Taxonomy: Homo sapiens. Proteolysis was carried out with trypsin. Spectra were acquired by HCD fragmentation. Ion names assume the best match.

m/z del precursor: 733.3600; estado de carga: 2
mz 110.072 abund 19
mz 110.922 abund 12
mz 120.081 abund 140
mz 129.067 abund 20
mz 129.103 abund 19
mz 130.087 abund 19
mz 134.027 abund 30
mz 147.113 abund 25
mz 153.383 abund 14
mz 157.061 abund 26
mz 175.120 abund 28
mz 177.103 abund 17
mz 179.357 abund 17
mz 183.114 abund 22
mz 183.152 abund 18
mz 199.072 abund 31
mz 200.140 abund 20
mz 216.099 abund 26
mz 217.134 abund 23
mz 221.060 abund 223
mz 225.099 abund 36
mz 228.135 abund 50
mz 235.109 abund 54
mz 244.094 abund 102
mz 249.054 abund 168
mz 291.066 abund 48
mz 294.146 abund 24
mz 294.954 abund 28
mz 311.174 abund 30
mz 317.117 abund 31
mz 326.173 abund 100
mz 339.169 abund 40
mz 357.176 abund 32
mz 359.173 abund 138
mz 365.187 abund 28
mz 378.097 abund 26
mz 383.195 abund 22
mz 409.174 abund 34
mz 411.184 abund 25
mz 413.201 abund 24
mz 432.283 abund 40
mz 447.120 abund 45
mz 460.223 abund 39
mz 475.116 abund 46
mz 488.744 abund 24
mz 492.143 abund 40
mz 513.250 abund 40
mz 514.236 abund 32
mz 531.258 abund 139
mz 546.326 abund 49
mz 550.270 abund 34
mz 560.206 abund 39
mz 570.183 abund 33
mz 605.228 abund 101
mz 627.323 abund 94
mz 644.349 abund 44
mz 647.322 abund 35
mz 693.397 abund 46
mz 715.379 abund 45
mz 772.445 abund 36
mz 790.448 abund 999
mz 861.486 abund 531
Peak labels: 147.113 y1 +K, 432.283 y4 +TAL, 546.326 y5 +N, 693.397 y6 +F, 790.448 y7 +P, 861.486 y8 +A, 492.143 b4, 605.228 b5 +L, 129.103 y1-H2O, 130.087 y1-NH3, 772.445 y7-H2O, 475.116 b4-NH3, 216.099 internal NT, 359.173 internal PFN, 460.223 internal PFNT, 531.258 internal PFNTA, 120.081 Imm-F
Possible sequences: {"SC(+57.02)EN(+0.98)LAPFNTALK": "fairly confident, 90%"}
Calculated mass: 1464.6919 Da | Precursor error: +9.2 ppm | Taxon: Homo sapiens | Observed mass: 1464.705 Da | Order not fixed by the main ion series: S1-N4, T10-L12